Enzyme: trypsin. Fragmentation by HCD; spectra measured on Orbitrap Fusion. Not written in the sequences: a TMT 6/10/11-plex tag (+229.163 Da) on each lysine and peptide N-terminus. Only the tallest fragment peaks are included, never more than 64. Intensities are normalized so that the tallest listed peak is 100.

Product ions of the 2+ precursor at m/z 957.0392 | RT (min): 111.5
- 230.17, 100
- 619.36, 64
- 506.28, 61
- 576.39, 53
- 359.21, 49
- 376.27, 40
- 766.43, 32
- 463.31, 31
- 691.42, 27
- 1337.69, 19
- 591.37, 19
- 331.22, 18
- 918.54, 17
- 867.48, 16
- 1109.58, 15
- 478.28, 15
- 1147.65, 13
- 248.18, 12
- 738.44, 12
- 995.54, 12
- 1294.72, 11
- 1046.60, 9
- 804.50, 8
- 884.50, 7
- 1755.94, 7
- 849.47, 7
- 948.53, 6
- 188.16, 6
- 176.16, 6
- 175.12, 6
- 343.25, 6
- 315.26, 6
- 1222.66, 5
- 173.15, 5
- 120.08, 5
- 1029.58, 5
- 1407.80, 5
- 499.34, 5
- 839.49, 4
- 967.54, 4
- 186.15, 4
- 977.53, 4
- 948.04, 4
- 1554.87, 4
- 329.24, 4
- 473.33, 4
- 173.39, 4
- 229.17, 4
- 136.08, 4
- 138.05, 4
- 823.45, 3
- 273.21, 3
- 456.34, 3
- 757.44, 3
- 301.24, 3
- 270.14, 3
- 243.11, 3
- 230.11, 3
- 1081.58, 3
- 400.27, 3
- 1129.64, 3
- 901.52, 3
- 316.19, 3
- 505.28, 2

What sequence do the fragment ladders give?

Precursor (2+) at m/z 957.0392: neutral mass 1912.064 Da.

The y series goes from the C-terminus, and its starting value is water plus a proton (19.018):
y1 376.27: +357.25 = K(+229.16)
y2 463.31: +87.04 = S
y3 576.39: +113.08 = L/I
y4 691.42: +115.03 = D
y5 804.50: +113.08 = L/I
y6 918.54: +114.04 = N
y7 1046.60: +128.06 = Q
y8 1147.65: +101.05 = T
y9 1294.72: +147.07 = F
y10 1407.80: +113.08 = L/I
y11 1554.87: +147.07 = F
What is left from the last y ion to MH+: 358.20 = E with the terminal +229.16

With a proton (1.007) as the starting point, the b ladder from the N-terminus reads:
b1 359.21: +358.20 = E with the terminal +229.16
b2 506.28: +147.07 = F
b3 619.36: +113.08 = L/I
b4 766.43: +147.07 = F
b5 867.48: +101.05 = T
b6 995.54: +128.06 = Q
b7 1109.58: +114.04 = N
b8 1222.66: +113.08 = L/I
b9 1337.69: +115.03 = D
Between the last b ion and the whole peptide (MH+ - H2O): 557.37 = a stretch that the mass alone does not identify

Record: peptide EFLFTQNIDLSK, matched; mass 1912.071 Da, calculated. Telling L from I takes more than these masses.

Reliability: almost certain
Peak labels: [(376.27, "y1"), (463.31, "y2"), (576.39, "y3"), (691.42, "y4"), (804.50, "y5"), (918.54, "y6"), (1046.60, "y7"), (1147.65, "y8"), (1294.72, "y9"), (1407.80, "y10"), (1554.87, "y11"), (359.21, "b1"), (506.28, "b2"), (619.36, "b3"), (766.43, "b4"), (867.48, "b5"), (995.54, "b6"), (1109.58, "b7"), (1222.66, "b8"), (1337.69, "b9"), (901.52, "y6-NH3"), (1029.58, "y7-NH3"), (1129.64, "y8-H2O"), (849.47, "b5-H2O"), (977.53, "b6-H2O"), (331.22, "a1"), (478.28, "a2"), (591.37, "a3"), (738.44, "a4"), (839.49, "a5"), (967.54, "a6"), (1081.58, "a7"), (948.04, "precursor-H2O++"), (948.53, "precursor-NH3++"), (230.11, "int. TQ"), (243.11, "int. QN"), (120.08, "imm. F"), (230.17, "whole tag")]